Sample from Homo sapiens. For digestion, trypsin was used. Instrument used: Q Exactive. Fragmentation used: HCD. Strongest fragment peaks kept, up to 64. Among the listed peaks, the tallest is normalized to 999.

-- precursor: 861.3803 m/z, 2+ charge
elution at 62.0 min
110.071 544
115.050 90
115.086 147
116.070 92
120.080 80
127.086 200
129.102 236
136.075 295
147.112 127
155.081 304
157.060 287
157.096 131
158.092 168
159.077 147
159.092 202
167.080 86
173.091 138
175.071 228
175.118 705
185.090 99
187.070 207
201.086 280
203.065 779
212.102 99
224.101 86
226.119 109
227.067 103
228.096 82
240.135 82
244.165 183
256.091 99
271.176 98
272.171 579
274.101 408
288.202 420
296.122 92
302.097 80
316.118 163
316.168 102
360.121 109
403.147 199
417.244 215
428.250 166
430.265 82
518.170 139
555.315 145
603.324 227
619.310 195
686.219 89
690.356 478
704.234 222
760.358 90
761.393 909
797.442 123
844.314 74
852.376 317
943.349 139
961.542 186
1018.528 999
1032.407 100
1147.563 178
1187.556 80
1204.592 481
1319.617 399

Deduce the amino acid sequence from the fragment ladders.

The uncharged mass of the precursor at m/z 861.3803 (2+) is 1720.746 Da.

Take water plus a proton (19.018) as the start and read the y series from the C-terminus:
y1 175.118: +156.100 = R
y2 288.202: +113.084 = L/I
y3 417.244: +129.042 = E
y4 603.324: +186.080 = W
y5 690.356: +87.032 = S
y6 761.393: +71.037 = A
y? 1018.528: +257.135 = a gap, perhaps A + W, or E + K, or R + T
y? 1147.563: +129.035 = E
y? 1204.592: +57.029 = G
y? 1319.617: +115.025 = D
Step from the last y ion to MH+: 402.14 = an unread stretch

b ions in order from the N-terminus, measured from a proton (1.007):
b2 203.065: +202.058 = a gap, perhaps A + M, or D + S
b3 274.101: +71.036 = A
b4 403.147: +129.046 = E
b5 518.170: +115.023 = D
b? 704.234: +186.064 = a gap, perhaps W, or A + D, or E + G
b? 1032.407: +328.173 = an unread stretch

Reading, N- to C-terminus: <202.058>AEDGE<257.135>ASWELR (unresolved stretches are given as masses). Mass does not tell L from I, so L stands for either.

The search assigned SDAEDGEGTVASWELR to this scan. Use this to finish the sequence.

The gap of 202.058 is SD, calculated 202.059.
The gap of 257.135 is GTV, calculated 257.138.
Peptide mass: 1720.754 Da (calculated).

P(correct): 0.99
Explained peaks:
175.118 y1
288.202 y2
417.244 y3
603.324 y4
690.356 y5
761.393 y6
1018.528 y9
1147.563 y10
1204.592 y11
1319.617 y12
760.358 y14++
203.065 b2
274.101 b3
403.147 b4
518.170 b5
704.234 b7
1032.407 b11
158.092 y1-NH3
271.176 y2-NH3
1187.556 y11-NH3
256.091 b3-H2O
686.219 b7-H2O
175.071 a2
852.376 precursor-H2O++
159.077 int. GT
173.091 int. AE-CO
187.070 int. DA
201.086 int. AE
302.097 int. EDG
159.092 imm. W